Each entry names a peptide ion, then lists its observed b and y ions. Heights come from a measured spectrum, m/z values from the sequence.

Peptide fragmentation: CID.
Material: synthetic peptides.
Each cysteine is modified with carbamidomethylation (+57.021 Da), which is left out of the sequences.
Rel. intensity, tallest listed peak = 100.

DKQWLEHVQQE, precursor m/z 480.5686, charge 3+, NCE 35
148.060 8.87% (y1) | 244.129 0.87% (b2) | 276.119 8.28% (y2) | 279.637 1.88% (b4++)
320.656 0.37% (y5++) | 336.179 11.22% (b5++) | 372.188 0.96% (b3) | 385.177 0.64% (y6++)
400.701 2.80% (b6++) | 404.178 0.98% (y3) | 441.719 1.02% (y7++) | 469.230 89.21% (b7++)
503.246 0.31% (y4) | 518.764 11.37% (b8++) | 558.267 4.20% (b4) | 582.793 70.90% (b9++)
598.788 0.95% (y9++) | 640.305 0.52% (y5) | 646.823 100.00% (b10++) | 662.836 0.16% (y10++)
671.351 1.14% (b5) | 769.348 0.85% (y6) | 800.394 0.35% (b6) | 882.432 0.02% (y7)
937.453 0.14% (b7) | 1036.521 0.19% (b8) | 1164.580 0.10% (b9)

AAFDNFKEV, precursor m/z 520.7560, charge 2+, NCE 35
247.129 7.82% (y2) | 261.650 0.46% (y4++) | 290.150 6.34% (b3) | 375.224 14.15% (y3)
376.185 2.50% (y6++) | 397.695 1.24% (b7++) | 405.177 13.46% (b4) | 449.719 100.00% (y7++)
462.217 38.11% (b8++) | 485.237 7.35% (y8++) | 636.335 16.46% (y5) | 666.288 11.36% (b6)
751.362 26.86% (y6) | 794.383 19.42% (b7) | 898.430 37.16% (y7) | 923.426 46.07% (b8)
969.468 1.22% (y8)

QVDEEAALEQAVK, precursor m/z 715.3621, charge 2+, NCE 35
228.134 6.23% (b2) | 246.181 7.63% (y2) | 317.218 13.65% (y3) | 343.161 2.93% (b3)
344.205 0.11% (y6++) | 415.243 1.20% (y8++) | 445.277 46.07% (y4) | 472.204 7.59% (b4)
479.764 0.83% (y9++) | 544.285 1.46% (y10++) | 574.320 100.00% (y5) | 601.246 14.76% (b5)
651.333 4.68% (y12++) | 672.284 15.26% (b6) | 687.404 85.45% (y6) | 743.321 14.18% (b7)
758.441 84.91% (y7) | 829.478 78.08% (y8) | 856.405 23.36% (b8) | 958.520 43.68% (y9)
985.447 14.77% (b9) | 1087.563 14.83% (y10) | 1113.506 11.54% (b10) | 1184.543 12.26% (b11)
1202.590 68.07% (y11) | 1283.611 28.93% (b12) | 1301.658 2.62% (y12)

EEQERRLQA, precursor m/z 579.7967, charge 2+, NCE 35
218.114 2.77% (y2) | 244.153 0.30% (y4++) | 259.092 2.46% (b2) | 322.204 57.57% (y5++)
331.198 1.29% (y3) | 386.725 7.62% (y6++) | 387.151 7.62% (b3) | 414.702 20.85% (b6++)
450.754 100.00% (y7++) | 471.244 13.57% (b7++) | 487.299 13.90% (y4) | 515.275 62.45% (y8++)
516.194 27.78% (b4) | 535.273 80.27% (b8++) | 643.400 20.03% (y5) | 672.295 4.77% (b5)
772.442 0.29% (y6) | 828.396 2.61% (b6) | 900.501 0.16% (y7) | 941.480 0.84% (b7)
1069.538 0.12% (b8)

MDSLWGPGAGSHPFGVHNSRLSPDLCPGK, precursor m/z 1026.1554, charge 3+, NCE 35
301.187 7.11% (y3) | 334.107 3.33% (b3) | 345.168 0.26% (y6++) | 437.210 0.26% (y8++)
447.191 2.32% (b4) | 461.218 4.32% (y4) | 574.302 25.20% (y5) | 615.319 2.89% (y11++)
633.270 5.96% (b5) | 647.288 0.57% (b13++) | 672.340 5.36% (y12++) | 689.329 1.76% (y6)
690.292 8.69% (b6) | 720.822 0.38% (b14++) | 740.870 12.48% (y13++) | 749.333 0.96% (b15++)
786.381 7.81% (y7) | 787.344 3.82% (b7) | 790.404 5.33% (y14++) | 798.867 1.32% (b16++)
844.366 2.51% (b8) | 867.396 2.34% (b17++) | 873.413 3.58% (y8) | 892.449 6.22% (y16++)
915.403 12.38% (b9) | 924.418 1.37% (b18++) | 967.934 1.04% (b19++) | 986.498 9.66% (y9)
1009.505 13.90% (y18++) | 1045.984 2.88% (b20++) | 1053.021 4.88% (y19++) | 1059.456 1.95% (b11)
1117.050 12.98% (y21++) | 1142.599 1.37% (y10) | 1146.042 13.23% (b22++) | 1194.569 100.00% (b23++)
1196.515 23.55% (b12) | 1229.631 2.06% (y11) | 1343.674 37.96% (y12) | 1372.180 1.97% (y26++)
1415.696 2.92% (y27++) | 1440.636 2.88% (b14) | 1465.677 3.60% (b28++) | 1473.209 1.33% (y28++)
1480.733 2.16% (y13) | 1497.658 0.79% (b15) | 1579.801 0.62% (y14) | 1596.726 3.74% (b16)
1636.822 1.08% (y15) | 1733.785 1.31% (b17) | 1783.891 0.30% (y16) | 1847.828 0.49% (b18)
1880.944 2.61% (y17) | 1934.860 0.10% (b19)

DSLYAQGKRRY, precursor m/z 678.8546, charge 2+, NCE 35
203.066 0.18% (b2) | 316.150 1.33% (b3) | 338.182 1.70% (y2) | 340.204 0.20% (y5++)
404.233 0.42% (y6++) | 439.751 1.39% (y7++) | 479.214 1.14% (b4) | 494.283 0.50% (y3)
510.267 0.75% (b9++) | 521.283 1.44% (y8++) | 550.251 1.34% (b5) | 577.825 1.91% (y9++)
588.318 6.03% (b10++) | 621.341 100.00% (y10++) | 678.309 0.01% (b6) | 679.400 0.03% (y5)
735.331 0.34% (b7) | 807.458 0.40% (y6) | 863.426 0.43% (b8) | 878.495 0.58% (y7)
1019.527 2.09% (b9) | 1041.559 0.23% (y8) | 1154.643 0.03% (y9) | 1175.628 0.11% (b10)

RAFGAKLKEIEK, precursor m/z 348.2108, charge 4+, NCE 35
147.113 29.08% (y1) | 188.111 1.84% (b3++) | 195.123 10.35% (y3++) | 211.127 4.66% (b6+++)
216.131 2.21% (y5+++) | 216.621 2.21% (b4++) | 228.146 84.47% (b2) | 252.140 1.30% (b5++)
253.825 0.75% (y6+++) | 276.155 14.49% (y2) | 296.524 6.72% (y7+++) | 316.187 3.30% (b6++)
320.203 16.43% (y8+++) | 323.692 6.35% (y5++) | 334.535 67.14% (b9+++) | 339.210 57.62% (y9+++)
372.229 10.89% (b10+++) | 372.729 34.13% (b7++) | 375.214 30.47% (b3) | 380.234 26.73% (y6++)
388.233 8.37% (y10+++) | 389.239 34.62% (y3) | 415.243 35.01% (b11+++) | 432.235 35.57% (b4)
436.777 50.63% (b8++) | 444.282 48.90% (y7++) | 479.800 27.81% (y8++) | 501.298 16.82% (b9++)
503.272 29.88% (b5) | 508.311 100.00% (y9++) | 518.282 19.40% (y4) | 557.840 14.32% (b10++)
581.845 4.67% (y10++) | 617.364 1.43% (y11++) | 622.362 2.21% (b11++) | 631.367 11.77% (b6)
646.377 6.92% (y5) | 744.452 7.92% (b7) | 759.461 4.78% (y6) | 887.556 0.19% (y7)
958.593 0.07% (y8)

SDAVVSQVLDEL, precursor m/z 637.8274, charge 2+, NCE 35
203.066 1.15% (b2) | 261.145 3.91% (y2) | 274.103 7.86% (b3) | 373.172 21.01% (b4)
376.171 12.25% (y3) | 472.240 77.05% (b5) | 489.255 15.66% (y4) | 559.272 16.75% (b6)
588.324 25.49% (y5) | 687.331 14.29% (b7) | 716.383 8.73% (y6) | 786.399 19.41% (b8)
803.415 100.00% (y7) | 899.483 20.51% (b9) | 902.483 23.12% (y8) | 1001.551 2.51% (y9)
1014.510 8.74% (b10) | 1072.589 1.08% (y10) | 1143.553 12.89% (b11)